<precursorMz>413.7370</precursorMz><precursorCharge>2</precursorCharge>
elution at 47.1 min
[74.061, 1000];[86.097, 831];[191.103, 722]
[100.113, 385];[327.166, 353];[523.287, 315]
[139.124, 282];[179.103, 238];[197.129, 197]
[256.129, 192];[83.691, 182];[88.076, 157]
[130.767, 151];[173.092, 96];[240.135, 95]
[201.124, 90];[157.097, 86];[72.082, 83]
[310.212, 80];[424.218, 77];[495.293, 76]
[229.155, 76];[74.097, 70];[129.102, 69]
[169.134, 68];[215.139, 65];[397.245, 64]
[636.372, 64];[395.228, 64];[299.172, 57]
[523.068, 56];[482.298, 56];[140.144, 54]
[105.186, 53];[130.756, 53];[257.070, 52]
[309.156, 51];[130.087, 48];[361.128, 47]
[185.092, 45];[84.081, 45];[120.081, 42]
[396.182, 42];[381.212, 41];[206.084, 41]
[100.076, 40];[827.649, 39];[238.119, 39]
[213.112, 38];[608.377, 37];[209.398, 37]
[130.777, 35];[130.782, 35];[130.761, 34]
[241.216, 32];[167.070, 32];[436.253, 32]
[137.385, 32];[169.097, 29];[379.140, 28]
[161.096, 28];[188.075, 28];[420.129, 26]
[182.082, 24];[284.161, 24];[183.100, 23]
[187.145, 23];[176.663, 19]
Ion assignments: 191.103 y2 +TA, 185.092 b2 +SP, 256.129 b3 +A, 327.166 b4 +A, 424.218 b5 +P, 523.287 b6 +V, 636.372 b7 +I, 173.092 y2-18, 482.298 y5-18, 238.119 b3-18, 309.156 b4-18, 157.097 a2, 299.172 a4, 495.293 a6, 608.377 a7, 240.135 PAA internal, 310.212 PVI internal, 436.253 PAAPV internal, 72.082 imm V, 74.061 imm T, 86.097 imm L/I
Interpretation: SPAAPVITA [near certain, 99%]
Formula: C37H63N9O12
Calculated mass: 825.4596 Da
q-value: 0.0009
From protein: Protein PRRC2C (PRRC2C, Q9Y520)
Observed mass: 825.459 Da

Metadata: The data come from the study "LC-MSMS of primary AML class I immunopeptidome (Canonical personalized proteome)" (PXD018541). Species sampled: Homo sapiens. The sample: material: leukemic blasts; clinical group: acute myeloid leukemia; extract: MHC class I peptides. The samples were not digested with a protease. Instrument for these spectra: Q Exactive HF.